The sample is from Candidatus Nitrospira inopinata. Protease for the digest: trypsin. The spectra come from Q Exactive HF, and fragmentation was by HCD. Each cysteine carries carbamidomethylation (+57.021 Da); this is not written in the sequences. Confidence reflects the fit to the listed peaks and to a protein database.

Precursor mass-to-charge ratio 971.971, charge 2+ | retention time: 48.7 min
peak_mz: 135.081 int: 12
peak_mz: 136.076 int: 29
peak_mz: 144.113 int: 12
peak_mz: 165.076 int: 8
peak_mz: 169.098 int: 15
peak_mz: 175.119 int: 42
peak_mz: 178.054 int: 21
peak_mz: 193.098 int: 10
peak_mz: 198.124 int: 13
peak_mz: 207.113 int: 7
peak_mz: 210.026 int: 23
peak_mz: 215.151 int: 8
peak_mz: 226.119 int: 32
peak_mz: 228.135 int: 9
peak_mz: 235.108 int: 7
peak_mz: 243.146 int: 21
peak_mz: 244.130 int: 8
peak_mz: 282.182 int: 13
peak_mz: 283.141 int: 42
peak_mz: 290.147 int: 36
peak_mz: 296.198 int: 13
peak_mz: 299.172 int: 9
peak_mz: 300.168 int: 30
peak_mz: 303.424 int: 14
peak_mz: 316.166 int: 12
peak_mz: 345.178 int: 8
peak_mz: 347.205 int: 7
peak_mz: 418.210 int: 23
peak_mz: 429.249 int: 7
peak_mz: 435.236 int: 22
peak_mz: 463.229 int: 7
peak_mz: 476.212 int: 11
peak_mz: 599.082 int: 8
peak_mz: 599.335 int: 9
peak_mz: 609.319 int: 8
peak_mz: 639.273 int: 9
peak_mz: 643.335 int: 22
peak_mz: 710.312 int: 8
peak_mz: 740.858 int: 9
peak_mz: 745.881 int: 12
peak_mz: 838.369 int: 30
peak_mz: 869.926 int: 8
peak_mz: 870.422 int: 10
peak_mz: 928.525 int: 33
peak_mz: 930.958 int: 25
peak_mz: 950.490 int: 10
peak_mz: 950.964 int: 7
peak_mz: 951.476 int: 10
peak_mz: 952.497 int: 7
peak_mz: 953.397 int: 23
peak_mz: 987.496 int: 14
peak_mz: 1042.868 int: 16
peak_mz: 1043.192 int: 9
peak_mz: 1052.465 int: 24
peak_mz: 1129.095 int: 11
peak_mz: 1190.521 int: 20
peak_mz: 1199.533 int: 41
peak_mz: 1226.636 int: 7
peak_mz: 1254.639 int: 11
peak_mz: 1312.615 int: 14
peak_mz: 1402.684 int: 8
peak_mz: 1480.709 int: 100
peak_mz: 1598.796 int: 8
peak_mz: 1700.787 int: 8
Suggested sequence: K(carb)AGYPALFVDQAYADDR
Match confidence: probable, 85%
Competing matches: (carb)-KAGYPALFVDQAYADDR - unlikely, 5%
Elemental formula: C87H127N23O28 | Calculated mass: 1941.9221 Da | Measured neutral mass: 1941.927 Da | Order not fixed by the main ion series: K1-A2, P5-A6, A14-D15
Fragment annotation, taking the likeliest candidate: 136.076: imm. Y | 144.113: a_1 | 169.098: int. PA | 175.119: y_1 | 207.113: int. AY-CO | 215.151: a_2 | 226.119: b_2-NH3 | 235.108: int. AY | 243.146: b_2 | 282.182: int. PAL | 283.141: b_3-NH3 | 290.147: y_2 | 300.168: b_3 | 429.249: int. PALF | 435.236: a_4 | 463.229: b_4 | 476.212: y_4 | 639.273: y_5 | 710.312: y_6 | 740.858: y_13++ | 838.369: y_7 | 953.397: y_8 | 1052.465: y_9 | 1199.533: y_10 | 1312.615: y_11 | 1480.709: y_13 | 1700.787: y_15